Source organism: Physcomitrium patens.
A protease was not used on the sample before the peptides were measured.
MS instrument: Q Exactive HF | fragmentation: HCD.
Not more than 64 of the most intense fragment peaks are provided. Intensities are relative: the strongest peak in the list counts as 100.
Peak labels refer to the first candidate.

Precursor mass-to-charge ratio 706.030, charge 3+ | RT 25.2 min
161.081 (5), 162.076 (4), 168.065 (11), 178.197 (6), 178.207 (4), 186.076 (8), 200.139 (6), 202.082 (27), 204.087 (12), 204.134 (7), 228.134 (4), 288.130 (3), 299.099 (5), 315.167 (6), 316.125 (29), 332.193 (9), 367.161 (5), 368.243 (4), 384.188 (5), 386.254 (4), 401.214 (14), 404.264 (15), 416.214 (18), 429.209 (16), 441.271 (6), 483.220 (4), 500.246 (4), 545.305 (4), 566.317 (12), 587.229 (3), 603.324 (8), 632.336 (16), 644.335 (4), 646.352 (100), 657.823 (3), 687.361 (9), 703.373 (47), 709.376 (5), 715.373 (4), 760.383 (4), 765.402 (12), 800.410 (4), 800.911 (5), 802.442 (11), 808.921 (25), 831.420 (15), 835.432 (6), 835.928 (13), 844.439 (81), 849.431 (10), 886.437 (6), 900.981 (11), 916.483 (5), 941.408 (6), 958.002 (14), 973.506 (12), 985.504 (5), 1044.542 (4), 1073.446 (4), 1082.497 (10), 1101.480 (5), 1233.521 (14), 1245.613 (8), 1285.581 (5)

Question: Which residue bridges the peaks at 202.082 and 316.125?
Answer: The gap comes to 114.043. The residue that fits is asparagine (N), residue mass 114.043.

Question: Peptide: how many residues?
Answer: A total of 22 residues.

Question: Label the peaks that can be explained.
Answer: y2 +GK at 204.134; y3 +Q at 332.193; y5 +NV at 545.305; y6 +S at 632.336; y7 +A at 703.373; y8 +V at 802.442; y9 +N at 916.483; y10 +G at 973.506; y11 +A at 1044.542; y13 +SN at 1245.613; y14^2 +K at 687.361; y16^2 +GV at 765.402; y17^2 +S at 808.921; y18^2 +A at 844.439; y19^2 +I at 900.981; y20^2 +N at 958.002; b2 +SN at 202.082; b3 +N at 316.125; b4 +I at 429.209; b5 +A at 500.246; b14^2 at 657.823; y3-NH3 at 315.167; y17-NH3^2 at 800.410; y18-H2O^2 at 835.432; y18-NH3^2 at 835.928; b3-NH3 at 299.099; b5-NH3 at 483.220; a3 at 288.130; a4 at 401.214; int(NI-CO) at 200.139; int(NI) at 228.134; y17-NH3^2 isotope at 800.911

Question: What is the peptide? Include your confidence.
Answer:
- SNNIASGVKSNAGNVASNVQGK [99%]

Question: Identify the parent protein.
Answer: Uncharacterized protein (LOC112281944, A9RJU4), residues 214 to 235.

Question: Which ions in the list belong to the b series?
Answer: b2, b3, b4, b5 and b14.

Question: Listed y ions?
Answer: y2, y3, y5, y6, y7, y8, y9, y10, y11, y13, y14, y16, y17, y18, y19 and y20.